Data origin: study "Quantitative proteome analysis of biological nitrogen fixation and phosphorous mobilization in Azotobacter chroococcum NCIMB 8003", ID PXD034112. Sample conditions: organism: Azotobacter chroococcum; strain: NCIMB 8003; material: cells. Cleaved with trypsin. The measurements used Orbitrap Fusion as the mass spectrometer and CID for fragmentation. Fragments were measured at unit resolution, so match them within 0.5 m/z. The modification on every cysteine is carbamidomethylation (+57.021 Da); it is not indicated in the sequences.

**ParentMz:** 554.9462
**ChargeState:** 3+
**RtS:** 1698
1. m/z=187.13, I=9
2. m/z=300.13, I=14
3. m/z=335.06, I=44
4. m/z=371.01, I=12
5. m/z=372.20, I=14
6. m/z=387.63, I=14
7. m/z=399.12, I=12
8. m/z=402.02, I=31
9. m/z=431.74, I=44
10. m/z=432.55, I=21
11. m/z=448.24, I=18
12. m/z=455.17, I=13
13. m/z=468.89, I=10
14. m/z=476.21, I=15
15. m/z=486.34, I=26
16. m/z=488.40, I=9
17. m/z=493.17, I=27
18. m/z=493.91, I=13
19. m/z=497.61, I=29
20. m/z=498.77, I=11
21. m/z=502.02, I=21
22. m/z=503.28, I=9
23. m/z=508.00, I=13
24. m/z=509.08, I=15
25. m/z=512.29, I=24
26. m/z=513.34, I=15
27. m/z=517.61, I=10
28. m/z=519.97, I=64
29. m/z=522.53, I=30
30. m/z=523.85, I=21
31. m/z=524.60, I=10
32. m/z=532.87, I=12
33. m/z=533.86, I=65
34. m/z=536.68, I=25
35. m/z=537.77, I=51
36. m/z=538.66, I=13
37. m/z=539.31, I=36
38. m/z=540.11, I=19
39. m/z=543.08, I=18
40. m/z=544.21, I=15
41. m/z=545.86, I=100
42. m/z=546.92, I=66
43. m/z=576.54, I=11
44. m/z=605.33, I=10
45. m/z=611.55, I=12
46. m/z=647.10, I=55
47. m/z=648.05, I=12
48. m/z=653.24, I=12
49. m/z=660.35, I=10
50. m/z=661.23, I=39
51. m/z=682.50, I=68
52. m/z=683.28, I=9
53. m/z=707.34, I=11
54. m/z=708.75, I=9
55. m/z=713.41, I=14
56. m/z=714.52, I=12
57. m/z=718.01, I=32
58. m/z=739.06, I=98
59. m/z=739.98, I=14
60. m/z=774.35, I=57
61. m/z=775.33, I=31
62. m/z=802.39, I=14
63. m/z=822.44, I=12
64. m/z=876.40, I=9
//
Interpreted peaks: y3 at 399.12 | y4 at 512.29 | y6 at 822.44 | y9++ at 611.55 | y10++ at 647.10 | y10+++ at 431.74 | y11++ at 682.50 | y12++ at 739.06 | b2 at 187.13 | b3 at 300.13 | b7 at 713.41 | b10++ at 576.54
Call: GELAARDQYM[+15.9949]LHSR
ID confidence: 0.99
Chemical formula: C69H111N23O23S
Mass error: +13.4 ppm
Order not shown by the fragments: G1-E2, R6-D7, Y9-M10, H12-R14